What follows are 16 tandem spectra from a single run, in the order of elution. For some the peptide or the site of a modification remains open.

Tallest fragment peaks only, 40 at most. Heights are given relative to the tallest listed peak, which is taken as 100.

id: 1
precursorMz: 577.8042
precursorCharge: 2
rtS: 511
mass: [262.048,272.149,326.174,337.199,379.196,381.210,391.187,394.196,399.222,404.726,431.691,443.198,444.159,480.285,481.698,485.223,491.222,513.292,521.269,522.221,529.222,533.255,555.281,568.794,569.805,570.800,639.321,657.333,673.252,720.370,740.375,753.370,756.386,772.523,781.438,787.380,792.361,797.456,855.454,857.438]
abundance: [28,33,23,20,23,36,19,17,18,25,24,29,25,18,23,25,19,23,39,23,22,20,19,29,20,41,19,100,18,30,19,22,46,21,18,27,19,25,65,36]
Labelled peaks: 657.33 [y6+] | 756.39 [y7+] | 855.45 [y8+] | 513.29 [y10++] | 399.22 [b4+] | 639.32 [y6-H2O+] | 381.21 [b4-H2O+] | 480.29 [b5-H2O+]
Leading candidate: EGLVVHTNTGK - 75%

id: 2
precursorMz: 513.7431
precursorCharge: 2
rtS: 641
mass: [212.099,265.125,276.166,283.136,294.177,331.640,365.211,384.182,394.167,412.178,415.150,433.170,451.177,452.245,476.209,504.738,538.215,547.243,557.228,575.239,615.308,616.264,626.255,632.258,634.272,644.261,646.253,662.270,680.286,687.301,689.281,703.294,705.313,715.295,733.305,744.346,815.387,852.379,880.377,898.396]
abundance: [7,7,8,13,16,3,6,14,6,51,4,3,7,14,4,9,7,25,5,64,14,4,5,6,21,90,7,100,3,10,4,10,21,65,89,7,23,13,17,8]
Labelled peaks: 294.18 [y2+] | 365.21 [y3+] | 452.25 [y4+] | 615.31 [y5+] | 744.35 [y6+] | 815.39 [y7+] | 212.10 [b2+] | 283.14 [b3+] | 412.18 [b4+] | 575.24 [b5+] | 662.27 [b6+] | 733.31 [b7+] | 880.38 [b8+] | 276.17 [y2-H2O+] | 265.13 [b3-H2O+] | 394.17 [b4-H2O+] | 557.23 [b5-H2O+] | 644.26 [b6-H2O+] | 715.30 [b7-H2O+] | 384.18 [a4+] | 547.24 [a5+] | 634.27 [a6+] | 705.31 [a7+] | 852.38 [a8+] | 504.74 [prec-H2O++] | 451.18 [internal-AEYS]
Leading candidate: QT[-18.0106]AEYSAFK - 90%

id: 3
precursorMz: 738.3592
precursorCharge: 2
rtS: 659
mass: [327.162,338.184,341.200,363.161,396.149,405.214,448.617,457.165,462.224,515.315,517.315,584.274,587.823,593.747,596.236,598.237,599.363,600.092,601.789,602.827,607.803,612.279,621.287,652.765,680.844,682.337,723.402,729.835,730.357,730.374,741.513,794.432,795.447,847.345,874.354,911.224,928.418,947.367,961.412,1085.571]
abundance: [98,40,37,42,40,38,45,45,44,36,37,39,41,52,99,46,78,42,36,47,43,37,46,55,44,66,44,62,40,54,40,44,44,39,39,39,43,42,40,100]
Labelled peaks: 515.32 [y5+] | 723.40 [y7+] | 794.43 [y8+] | 1085.57 [y10+] | 607.80 [y11++] | 961.41 [b8+] | 363.16 [a3+] | 729.84 [prec-NH3++]
Leading candidate: FNEYQAHAGPITK - 60%

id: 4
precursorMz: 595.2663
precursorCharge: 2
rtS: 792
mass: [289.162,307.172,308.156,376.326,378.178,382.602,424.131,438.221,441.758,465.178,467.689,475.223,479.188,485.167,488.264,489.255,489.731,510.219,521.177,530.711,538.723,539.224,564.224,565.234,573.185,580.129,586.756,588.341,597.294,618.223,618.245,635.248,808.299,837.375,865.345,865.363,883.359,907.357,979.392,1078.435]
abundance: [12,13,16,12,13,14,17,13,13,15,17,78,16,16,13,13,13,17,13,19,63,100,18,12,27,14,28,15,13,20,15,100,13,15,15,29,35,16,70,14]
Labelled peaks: 289.16 [y2+] | 475.22 [y4+] | 635.25 [y5+] | 865.36 [y7+] | 979.39 [y8+] | 538.72 [y9++] | 618.22 [y5-NH3+] | 307.17 [b3-H2O+] | 308.16 [b3-NH3+] | 883.36 [b8-H2O+] | 586.76 [prec-NH3++]
Leading candidate: LPNT[-18.0106]FC[+57.0215]GENR - 85%

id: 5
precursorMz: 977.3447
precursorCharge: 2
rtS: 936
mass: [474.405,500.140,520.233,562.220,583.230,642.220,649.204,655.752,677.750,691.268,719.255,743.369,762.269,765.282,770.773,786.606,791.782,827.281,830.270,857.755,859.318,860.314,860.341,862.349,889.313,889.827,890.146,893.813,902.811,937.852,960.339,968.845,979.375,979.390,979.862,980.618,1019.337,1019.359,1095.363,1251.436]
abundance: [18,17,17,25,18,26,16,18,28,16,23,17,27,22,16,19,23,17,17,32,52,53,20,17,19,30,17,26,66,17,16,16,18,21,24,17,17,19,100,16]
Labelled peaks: 762.27 [y7+] | 859.32 [y8+] | 1019.36 [y9+] | 562.22 [b5+] | 691.27 [b6+] | 1095.36 [b9+] | 719.26 [b13++] | 902.81 [b16++] | 893.81 [b16-H2O++] | 860.31 [y8+ iso1]
Leading candidate: GKDTC[+57.0215]EEDC[+57.0215]PGSTM[+15.9949]GYM - 85%

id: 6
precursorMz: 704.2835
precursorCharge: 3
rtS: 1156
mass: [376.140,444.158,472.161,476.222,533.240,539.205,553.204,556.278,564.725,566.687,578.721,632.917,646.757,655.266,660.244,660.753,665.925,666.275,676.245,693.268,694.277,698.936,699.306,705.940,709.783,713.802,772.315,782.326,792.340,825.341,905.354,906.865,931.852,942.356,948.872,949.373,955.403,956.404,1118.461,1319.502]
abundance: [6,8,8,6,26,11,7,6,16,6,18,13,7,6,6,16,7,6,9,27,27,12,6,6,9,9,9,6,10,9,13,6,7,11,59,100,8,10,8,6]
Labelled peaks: 476.22 [y3+] | 533.24 [y4+] | 693.27 [y5+] | 792.34 [y6+] | 955.40 [y7+] | 1118.46 [y8+] | 825.34 [y13++] | 905.35 [y14++] | 948.87 [y15++] | 632.92 [y15+++] | 578.72 [b10++] | 1319.50 [b11+] | 660.24 [b11++] | 709.78 [b12++] | 676.25 [y5-NH3+] | 949.37 [y15++ iso1] | 956.40 [y7+ iso1]
Leading candidate: DVSC[+57.0215]SHSHT[-18.0106]YYVC[+57.0215]GWDR - 35% or DVSC[+57.0215]SHS[-18.0106]HTYYVC[+57.0215]GWDR - 25% or DVSC[+57.0215]S[-18.0106]HSHTYYVC[+57.0215]GWDR - 25%
Localization is not certain.

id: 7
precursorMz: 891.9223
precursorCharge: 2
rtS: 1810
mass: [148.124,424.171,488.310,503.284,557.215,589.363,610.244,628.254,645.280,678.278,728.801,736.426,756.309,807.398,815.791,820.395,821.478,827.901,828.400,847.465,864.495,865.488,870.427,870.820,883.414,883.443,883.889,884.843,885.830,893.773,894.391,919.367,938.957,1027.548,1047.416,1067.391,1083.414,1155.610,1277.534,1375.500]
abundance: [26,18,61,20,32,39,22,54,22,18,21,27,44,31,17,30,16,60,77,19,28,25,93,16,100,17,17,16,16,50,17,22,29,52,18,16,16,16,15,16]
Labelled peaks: 488.31 [y4+] | 589.36 [y5+] | 736.43 [y6+] | 864.50 [y7+] | 1027.55 [y8+] | 1155.61 [y9+] | 827.90 [y14++] | 557.22 [b6+] | 628.25 [b7+] | 756.31 [b8+] | 919.37 [b9+] | 1047.42 [b10+] | 847.47 [y7-NH3+] | 424.17 [b5-H2O+] | 610.24 [b7-H2O+] | 1277.53 [b12-H2O+] | 883.41 [prec-NH3++] | 828.40 [y14++ iso1]
Leading candidate: AGPESDAQYQFTGIK[+43.0058]K - 80% or AGPESDAQYQFTGIKK[+43.0058] - 10%
Localization is not certain.

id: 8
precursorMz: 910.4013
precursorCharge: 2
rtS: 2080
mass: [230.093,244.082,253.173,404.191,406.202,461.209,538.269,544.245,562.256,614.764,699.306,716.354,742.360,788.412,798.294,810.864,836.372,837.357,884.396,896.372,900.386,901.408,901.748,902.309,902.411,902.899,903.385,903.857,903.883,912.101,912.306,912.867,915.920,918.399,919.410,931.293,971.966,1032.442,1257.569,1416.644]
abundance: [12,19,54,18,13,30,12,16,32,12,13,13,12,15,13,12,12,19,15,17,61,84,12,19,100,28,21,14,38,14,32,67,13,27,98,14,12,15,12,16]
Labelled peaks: none made
Leading candidate: no reliable match

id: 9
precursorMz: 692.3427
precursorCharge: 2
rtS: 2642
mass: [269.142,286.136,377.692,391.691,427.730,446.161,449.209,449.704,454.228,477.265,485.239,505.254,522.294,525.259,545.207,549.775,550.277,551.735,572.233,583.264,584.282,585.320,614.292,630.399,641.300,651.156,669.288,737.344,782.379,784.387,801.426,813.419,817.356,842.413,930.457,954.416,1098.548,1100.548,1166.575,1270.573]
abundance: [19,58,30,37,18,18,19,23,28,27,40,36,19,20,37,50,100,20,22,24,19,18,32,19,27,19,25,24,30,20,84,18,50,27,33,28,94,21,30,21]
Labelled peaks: 801.43 [y7+] | 930.46 [y8+] | 1098.55 [y10+] | 549.78 [y10++] | 1270.57 [y12+] | 286.14 [b3+] | 454.23 [b5+] | 583.26 [b6+] | 817.36 [b8+] | 954.42 [b9+] | 1166.58 [b11+] | 784.39 [y7-NH3+] | 525.26 [b10-H2O++] | 669.29 [internal-PAEYAH]
Leading candidate: LGDPAEYAHLVQA - 80%

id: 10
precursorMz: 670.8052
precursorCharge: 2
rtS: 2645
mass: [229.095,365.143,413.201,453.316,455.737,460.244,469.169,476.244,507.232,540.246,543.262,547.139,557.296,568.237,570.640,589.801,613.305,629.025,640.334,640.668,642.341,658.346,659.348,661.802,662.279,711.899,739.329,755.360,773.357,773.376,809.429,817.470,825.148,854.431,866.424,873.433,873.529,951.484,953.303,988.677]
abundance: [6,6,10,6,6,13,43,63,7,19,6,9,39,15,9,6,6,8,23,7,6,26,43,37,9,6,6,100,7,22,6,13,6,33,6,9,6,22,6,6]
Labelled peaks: 460.24 [y4+] | 557.30 [y5+] | 658.35 [y6+] | 773.38 [y7+] | 469.17 [b4+] | 568.24 [b5+] | 640.33 [y6-H2O+] | 755.36 [y7-H2O+] | 854.43 [y8-H2O+] | 951.48 [y9-H2O+] | 476.24 [y9-H2O++] | 229.10 [a2+] | 540.25 [a5+] | 661.80 [prec-H2O++] | 662.28 [prec-NH3++] | 413.20 [internal-PVDT]
Leading candidate: C[+39.9949]LDPVDTPSPTR - 35%

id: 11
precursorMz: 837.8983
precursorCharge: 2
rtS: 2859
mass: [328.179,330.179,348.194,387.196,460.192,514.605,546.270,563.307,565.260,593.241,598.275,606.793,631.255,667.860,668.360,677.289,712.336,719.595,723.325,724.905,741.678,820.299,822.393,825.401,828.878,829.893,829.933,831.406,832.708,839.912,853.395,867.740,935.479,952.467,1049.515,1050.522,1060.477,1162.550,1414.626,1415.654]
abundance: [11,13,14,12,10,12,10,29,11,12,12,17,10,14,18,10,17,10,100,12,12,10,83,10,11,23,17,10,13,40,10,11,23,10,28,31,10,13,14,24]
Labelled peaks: 563.31 [y5+] | 723.33 [y6+] | 822.39 [y7+] | 935.48 [y8+] | 1049.52 [y9+] | 606.79 [y10++] | 1414.63 [y12+] | 348.19 [b3+] | 853.40 [b7+] | 952.47 [b8+] | 546.27 [y5-NH3+] | 598.28 [y10-NH3++] | 330.18 [b3-H2O+] | 825.40 [a7+] | 828.88 [prec-H2O++] | 1050.52 [y9+ iso1]
Leading candidate: FLSDYNIVC[+57.0215]SSEIK - 99%

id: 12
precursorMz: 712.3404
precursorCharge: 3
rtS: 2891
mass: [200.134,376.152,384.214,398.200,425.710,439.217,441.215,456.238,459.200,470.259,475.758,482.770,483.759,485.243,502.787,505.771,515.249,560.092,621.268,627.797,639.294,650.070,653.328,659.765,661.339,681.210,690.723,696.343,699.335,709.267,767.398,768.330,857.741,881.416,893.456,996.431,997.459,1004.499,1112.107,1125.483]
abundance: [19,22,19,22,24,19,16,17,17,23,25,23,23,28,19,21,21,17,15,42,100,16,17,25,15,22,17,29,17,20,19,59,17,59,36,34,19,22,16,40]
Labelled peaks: 639.29 [y5+] | 768.33 [y6+] | 881.42 [y7+] | 441.22 [y7++] | 996.43 [y8+] | 1125.48 [y9+] | 485.24 [b4+] | 456.24 [b8++] | 505.77 [b9++] | 627.80 [b11++] | 376.15 [y6-NH3++] | 696.34 [b6-NH3+] | 893.46 [b8-H2O+]
Leading candidate: FTVHGK[+43.0058]PTVEDLEEFSEK - 25% or [+43.0058]-FTVHGKPTVEDLEEFSEK - 5%
Localization is not certain.

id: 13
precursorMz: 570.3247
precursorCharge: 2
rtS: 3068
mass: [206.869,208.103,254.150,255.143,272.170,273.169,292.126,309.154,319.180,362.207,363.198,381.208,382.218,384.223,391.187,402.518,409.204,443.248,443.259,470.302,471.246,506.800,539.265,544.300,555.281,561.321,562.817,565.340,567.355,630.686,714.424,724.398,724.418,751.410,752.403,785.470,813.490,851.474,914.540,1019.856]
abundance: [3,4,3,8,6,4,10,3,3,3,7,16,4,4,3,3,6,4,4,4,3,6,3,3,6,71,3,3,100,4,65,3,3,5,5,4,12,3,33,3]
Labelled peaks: 272.17 [y2+] | 470.30 [y4+] | 567.36 [y5+] | 714.42 [y6+] | 813.49 [y7+] | 914.54 [y8+] | 255.14 [y2-NH3+] | 208.10 [b2-H2O+] | 309.15 [b3-H2O+] | 409.20 [b4-NH3+] | 555.28 [b5-H2O+] | 751.41 [b7-H2O+] | 561.32 [prec-H2O++] | 443.26 [internal-VFPV]
Leading candidate: QPTVFPVVPR - 99%

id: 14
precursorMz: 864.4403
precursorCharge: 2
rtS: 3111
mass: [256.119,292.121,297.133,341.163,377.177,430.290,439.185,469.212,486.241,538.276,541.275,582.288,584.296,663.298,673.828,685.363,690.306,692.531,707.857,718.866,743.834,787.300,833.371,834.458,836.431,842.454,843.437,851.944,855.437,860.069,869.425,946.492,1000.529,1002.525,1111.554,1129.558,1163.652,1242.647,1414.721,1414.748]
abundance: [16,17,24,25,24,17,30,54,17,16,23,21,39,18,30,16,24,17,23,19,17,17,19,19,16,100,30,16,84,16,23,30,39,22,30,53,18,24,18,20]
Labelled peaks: 842.45 [y7+] | 1000.53 [y9+] | 1129.56 [y10+] | 1242.65 [y11+] | 486.24 [b3+] | 1111.55 [y10-H2O+] | 297.13 [b2-H2O+] | 469.21 [b3-NH3+] | 855.44 [prec-H2O++]
Leading candidate: QWK[+43.0058]IEGTPLEDIQK - 40%

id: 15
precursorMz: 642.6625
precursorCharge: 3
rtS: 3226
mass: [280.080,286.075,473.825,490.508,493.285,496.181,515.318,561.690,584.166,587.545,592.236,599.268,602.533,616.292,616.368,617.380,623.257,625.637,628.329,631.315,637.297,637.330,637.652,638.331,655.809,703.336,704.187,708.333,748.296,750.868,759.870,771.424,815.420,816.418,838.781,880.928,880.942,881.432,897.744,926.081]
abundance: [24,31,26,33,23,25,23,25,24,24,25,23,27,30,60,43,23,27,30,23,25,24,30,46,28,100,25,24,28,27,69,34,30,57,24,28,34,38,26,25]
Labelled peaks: none made
Leading candidate: unknown

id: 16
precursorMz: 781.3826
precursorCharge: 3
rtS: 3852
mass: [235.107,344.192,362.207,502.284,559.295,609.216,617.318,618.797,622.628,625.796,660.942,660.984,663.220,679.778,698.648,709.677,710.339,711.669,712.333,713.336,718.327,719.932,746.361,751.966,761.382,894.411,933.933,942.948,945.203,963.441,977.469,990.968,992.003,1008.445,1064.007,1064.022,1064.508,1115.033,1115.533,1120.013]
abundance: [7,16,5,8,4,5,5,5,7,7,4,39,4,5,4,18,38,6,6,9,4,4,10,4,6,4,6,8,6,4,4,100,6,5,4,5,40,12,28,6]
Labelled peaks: 617.32 [y6+] | 746.36 [y7+] | 1008.45 [y9+] | 712.33 [y13++] | 990.97 [y18++] | 660.98 [y18+++] | 1064.51 [y19++] | 1115.03 [y20++] | 362.21 [b3+] | 933.93 [y17-NH3++] | 344.19 [b3-H2O+] | 1115.53 [y20++ iso1]
Leading candidate: ITFPVDFVTADKFDEN[+0.9840]AQVGK - 75% or ITFPVDFVTADKFDENAQ[+0.9840]VGK - 10%
Localization is not certain.

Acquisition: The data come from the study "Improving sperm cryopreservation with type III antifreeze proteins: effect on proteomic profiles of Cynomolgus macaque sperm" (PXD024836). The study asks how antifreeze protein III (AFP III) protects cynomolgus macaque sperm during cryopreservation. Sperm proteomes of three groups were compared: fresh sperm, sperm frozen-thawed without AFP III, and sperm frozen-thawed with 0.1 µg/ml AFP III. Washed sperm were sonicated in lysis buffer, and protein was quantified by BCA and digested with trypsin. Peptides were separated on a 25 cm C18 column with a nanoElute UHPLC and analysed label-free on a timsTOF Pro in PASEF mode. Sample conditions: organism: Macaca fascicularis; material: sperm. Protein digestion was performed with trypsin. Spectrometer: timsTOF Pro.